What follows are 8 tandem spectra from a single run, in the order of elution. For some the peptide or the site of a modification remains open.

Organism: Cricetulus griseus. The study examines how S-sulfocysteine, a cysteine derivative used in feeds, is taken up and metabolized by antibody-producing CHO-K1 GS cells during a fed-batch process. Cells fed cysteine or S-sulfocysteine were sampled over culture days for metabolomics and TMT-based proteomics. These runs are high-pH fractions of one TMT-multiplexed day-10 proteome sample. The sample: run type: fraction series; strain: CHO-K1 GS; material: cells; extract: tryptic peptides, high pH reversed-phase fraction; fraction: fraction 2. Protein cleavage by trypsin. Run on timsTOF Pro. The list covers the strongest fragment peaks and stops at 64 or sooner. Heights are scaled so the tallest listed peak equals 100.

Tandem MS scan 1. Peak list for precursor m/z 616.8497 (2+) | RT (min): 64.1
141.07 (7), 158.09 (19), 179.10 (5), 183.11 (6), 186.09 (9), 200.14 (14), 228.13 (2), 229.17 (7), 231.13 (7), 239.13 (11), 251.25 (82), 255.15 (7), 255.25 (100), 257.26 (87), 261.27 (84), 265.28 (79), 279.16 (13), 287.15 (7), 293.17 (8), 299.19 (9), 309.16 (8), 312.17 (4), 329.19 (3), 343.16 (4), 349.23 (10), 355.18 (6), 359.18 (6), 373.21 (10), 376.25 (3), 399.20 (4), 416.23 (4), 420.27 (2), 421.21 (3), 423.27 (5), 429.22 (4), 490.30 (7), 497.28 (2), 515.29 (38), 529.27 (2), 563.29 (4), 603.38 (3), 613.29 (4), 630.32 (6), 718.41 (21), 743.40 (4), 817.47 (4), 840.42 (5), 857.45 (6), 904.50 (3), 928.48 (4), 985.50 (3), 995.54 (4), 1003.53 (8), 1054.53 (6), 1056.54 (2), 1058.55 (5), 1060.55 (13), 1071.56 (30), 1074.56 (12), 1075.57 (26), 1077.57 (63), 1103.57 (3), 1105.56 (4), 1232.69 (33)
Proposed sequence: [+304.2071]-ANIDVSGPR
Est. probability: 99%
Could also be: none
Chemical formula: C46[13C]7H90N14[15N]2O17
Calculated monoisotopic mass: 1231.6845 Da
Mass error: +0.2 ppm
Order not fixed by the main ion series: G7-R9
Explained peaks:
y1-NH3 158.09
y2-NH3 255.15
y3-NH3 312.17
y3 329.19
b1 376.25
y4-NH3 399.20
y4 416.23
y8++ 429.22
b2 490.30
y5-H2O 497.28
y5 515.29
b3 603.38
y6-NH3 613.29
y6 630.32
b4 718.41
y7 743.40
b5 817.47
y8-NH3 840.42
y8 857.45
b6 904.50
precursor 1232.69

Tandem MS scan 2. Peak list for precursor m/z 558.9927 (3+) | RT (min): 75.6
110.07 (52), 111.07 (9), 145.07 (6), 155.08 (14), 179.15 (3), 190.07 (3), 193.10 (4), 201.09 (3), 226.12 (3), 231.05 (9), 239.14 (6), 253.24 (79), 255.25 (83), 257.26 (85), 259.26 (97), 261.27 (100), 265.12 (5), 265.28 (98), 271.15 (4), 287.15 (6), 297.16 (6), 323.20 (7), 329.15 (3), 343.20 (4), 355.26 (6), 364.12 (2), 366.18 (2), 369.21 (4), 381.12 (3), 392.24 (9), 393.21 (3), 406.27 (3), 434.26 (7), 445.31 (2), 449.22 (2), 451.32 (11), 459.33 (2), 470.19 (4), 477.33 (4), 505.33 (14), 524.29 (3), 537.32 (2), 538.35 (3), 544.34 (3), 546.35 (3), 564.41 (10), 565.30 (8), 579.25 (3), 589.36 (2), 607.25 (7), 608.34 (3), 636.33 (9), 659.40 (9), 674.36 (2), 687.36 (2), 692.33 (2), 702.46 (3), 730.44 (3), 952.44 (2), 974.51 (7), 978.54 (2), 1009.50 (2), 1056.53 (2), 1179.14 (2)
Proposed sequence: [+304.2071]-SLPGAEDHIK[+304.2071]
Est. probability: 90%
Could also be: none
Chemical formula: C62[13C]14H125N15[15N]4O22
Calculated monoisotopic mass: 1673.9598 Da
Mass error: -2.1 ppm
Order not fixed by the main ion series: P3-G4, E6-D7
Explained peaks:
Imm-H 110.07
b1 392.24
y1 451.32
a2 477.33
b2 505.33
y2 564.41
b4 659.40
b5 730.44
b7 974.51

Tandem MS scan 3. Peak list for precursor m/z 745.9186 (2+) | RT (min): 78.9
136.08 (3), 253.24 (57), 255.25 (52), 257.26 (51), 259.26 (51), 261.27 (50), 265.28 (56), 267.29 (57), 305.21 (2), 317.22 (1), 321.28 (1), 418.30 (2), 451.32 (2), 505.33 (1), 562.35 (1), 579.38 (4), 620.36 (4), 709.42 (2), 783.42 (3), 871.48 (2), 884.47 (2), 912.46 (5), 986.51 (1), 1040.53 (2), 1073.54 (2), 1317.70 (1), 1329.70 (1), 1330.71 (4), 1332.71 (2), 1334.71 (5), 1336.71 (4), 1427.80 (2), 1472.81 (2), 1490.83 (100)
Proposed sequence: [+304.2071]-LSDYEQK[+304.2071]
Est. probability: 90%
Could also be: none
Chemical formula: C54[13C]14H109N11[15N]4O21
Calculated monoisotopic mass: 1489.8274 Da
Mass error: -3.2 ppm
Order not fixed by the main ion series: none
Explained peaks:
Imm-Y 136.08
cleaved tag 305.21
b1 418.30
y1 451.32
b2 505.33
y2-NH3 562.35
y2 579.38
b3 620.36
b4 783.42
y4 871.48
a5 884.47
b5 912.46
y5 986.51
b6 1040.53
y6 1073.54
precursor 1490.83

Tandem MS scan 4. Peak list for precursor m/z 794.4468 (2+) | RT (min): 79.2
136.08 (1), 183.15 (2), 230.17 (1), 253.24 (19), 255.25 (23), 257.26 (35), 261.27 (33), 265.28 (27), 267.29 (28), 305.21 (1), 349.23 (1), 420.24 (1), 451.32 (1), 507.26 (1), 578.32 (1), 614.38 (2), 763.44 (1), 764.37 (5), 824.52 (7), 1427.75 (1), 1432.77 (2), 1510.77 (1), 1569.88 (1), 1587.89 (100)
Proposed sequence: [+304.2071]-DSAGEPLYK[+304.2071]
Est. probability: 90%
Could also be: none
Chemical formula: C59[13C]14H116N12[15N]4O22
Calculated monoisotopic mass: 1586.8801 Da
Mass error: -0.7 ppm
Order not fixed by the main ion series: S2-A3, G4-E5, P6-L7
Explained peaks:
Imm-Y 136.08
b1 420.24
y1 451.32
b3 578.32
y2 614.38
b5 764.37
y4 824.52
precursor 1587.89

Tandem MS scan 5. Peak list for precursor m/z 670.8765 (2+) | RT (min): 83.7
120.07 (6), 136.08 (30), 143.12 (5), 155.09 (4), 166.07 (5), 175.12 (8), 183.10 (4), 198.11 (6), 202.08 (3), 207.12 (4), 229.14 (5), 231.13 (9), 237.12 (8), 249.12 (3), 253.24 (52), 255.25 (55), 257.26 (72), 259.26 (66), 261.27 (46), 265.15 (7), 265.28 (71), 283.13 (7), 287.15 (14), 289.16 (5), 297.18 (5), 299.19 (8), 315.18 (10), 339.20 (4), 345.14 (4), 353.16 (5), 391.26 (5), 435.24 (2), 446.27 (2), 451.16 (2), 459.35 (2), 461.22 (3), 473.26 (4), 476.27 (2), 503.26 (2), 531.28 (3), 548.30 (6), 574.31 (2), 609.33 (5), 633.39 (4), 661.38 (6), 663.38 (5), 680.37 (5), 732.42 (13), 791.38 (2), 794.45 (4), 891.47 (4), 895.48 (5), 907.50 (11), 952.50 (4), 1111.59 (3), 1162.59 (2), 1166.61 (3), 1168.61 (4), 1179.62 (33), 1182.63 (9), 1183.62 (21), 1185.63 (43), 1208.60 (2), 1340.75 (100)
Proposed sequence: [+304.2071]-ENIAYGLTR
Est. probability: 90%
Could also be: none
Chemical formula: C53[13C]7H98N14[15N]2O18
Calculated monoisotopic mass: 1339.7421 Da
Mass error: -2.7 ppm
From protein: Antigen peptide transporter 1 (Tap2, G3HQS9)
Order not fixed by the main ion series: L7-T8
Explained peaks:
Imm-Y 136.08
y1 175.12
y4 446.27
b2-NH3 531.28
b2 548.30
y5 609.33
a3 633.39
b3 661.38
y6 680.37
b4 732.42
b5 895.48
y8 907.50
b6 952.50
precursor 1340.75

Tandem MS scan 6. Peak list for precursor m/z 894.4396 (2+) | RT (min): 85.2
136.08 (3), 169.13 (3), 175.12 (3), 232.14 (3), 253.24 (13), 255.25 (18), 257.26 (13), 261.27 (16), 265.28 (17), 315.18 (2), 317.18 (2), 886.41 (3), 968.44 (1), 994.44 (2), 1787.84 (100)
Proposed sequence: [+304.2071]-LNFDSSPTSSTDGR
Est. probability: 60%
Could also be: anything else 40%
Explained peaks:
y1 175.12
y2 232.14
y10 994.44

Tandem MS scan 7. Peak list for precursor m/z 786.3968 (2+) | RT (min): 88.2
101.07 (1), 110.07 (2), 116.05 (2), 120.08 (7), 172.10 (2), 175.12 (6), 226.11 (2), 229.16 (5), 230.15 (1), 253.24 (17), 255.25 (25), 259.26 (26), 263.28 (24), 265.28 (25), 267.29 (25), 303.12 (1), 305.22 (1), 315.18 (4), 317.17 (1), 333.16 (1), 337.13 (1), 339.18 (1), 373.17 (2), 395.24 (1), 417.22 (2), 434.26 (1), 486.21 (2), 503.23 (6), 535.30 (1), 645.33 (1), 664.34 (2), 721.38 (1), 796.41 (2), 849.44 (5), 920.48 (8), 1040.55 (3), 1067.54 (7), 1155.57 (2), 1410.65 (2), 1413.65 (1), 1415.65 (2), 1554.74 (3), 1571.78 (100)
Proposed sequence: [+304.2071]-ETFNMIDQNR
Est. probability: 90%
Could also be: none
Chemical formula: C60[13C]7H107N17[15N]2O22S
Calculated monoisotopic mass: 1570.7734 Da
Mass error: +3.6 ppm
From protein: Myosin regulatory light polypeptide 9 (LOC100773545, A0A3L7ICE3)
Order not fixed by the main ion series: F3-N4, Q8-N9
Explained peaks:
Imm-F 120.08
y1 175.12
y3 417.22
b1 434.26
b2 535.30
y5 645.33
b4 796.41
b6 1040.55
b7 1155.57
precursor 1571.78

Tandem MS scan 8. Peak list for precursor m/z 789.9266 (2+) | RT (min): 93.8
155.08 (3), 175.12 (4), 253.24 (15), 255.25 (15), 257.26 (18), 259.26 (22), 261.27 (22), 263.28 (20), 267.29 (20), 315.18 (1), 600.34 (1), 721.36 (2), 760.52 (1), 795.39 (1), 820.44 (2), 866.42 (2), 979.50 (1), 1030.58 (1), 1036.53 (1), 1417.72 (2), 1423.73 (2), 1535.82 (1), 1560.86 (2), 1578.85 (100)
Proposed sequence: [+304.2071]-EMTEALGPGTIR
Est. probability: 90%
Could also be: none
Chemical formula: C61[13C]7H116N16[15N]2O22S
Calculated monoisotopic mass: 1577.8408 Da
Mass error: -1.4 ppm
Order not fixed by the main ion series: E1-E4, P8-I11
Explained peaks:
y1 175.12
y6 600.34
b4 795.39
b5 866.42
b6 979.50
b7 1036.53
precursor 1578.85